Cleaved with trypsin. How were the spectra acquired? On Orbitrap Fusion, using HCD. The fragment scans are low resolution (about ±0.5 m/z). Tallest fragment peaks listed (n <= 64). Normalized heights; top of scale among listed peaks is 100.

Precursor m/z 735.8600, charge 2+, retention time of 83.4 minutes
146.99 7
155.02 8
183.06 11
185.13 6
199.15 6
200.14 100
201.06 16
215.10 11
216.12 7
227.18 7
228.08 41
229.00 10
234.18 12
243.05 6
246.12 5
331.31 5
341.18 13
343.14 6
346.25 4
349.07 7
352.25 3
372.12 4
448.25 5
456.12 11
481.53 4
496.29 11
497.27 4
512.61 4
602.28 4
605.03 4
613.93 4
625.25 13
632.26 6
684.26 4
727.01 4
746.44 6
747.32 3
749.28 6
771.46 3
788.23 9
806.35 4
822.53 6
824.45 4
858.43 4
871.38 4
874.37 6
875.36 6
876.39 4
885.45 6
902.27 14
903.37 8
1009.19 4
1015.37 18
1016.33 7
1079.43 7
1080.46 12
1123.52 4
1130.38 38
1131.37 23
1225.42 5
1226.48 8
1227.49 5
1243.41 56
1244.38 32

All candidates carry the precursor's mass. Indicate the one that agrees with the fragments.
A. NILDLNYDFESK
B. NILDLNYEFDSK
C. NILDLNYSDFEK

(B)

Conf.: secure, 99%
Assignments: 200.14 (a2); 1243.41 (y10); 228.08 (b2); 1130.38 (y9); 1244.38 (y10 M+1); 1131.37 (y9 M+1); 1015.37 (y8); 902.27 (y7); 341.18 (b3); 625.25 (y5); 234.18 (y2); 496.29 (y4); 456.12 (b4); 788.23 (y6); 1226.48 (y10-17); 903.37 (y7 M+1); 146.99 (y1); 1016.33 (y8 M+1); 349.07 (y3); 1227.49 (y10-17 M+1); 1225.42 (y10-18); 497.27 (y4 M+1)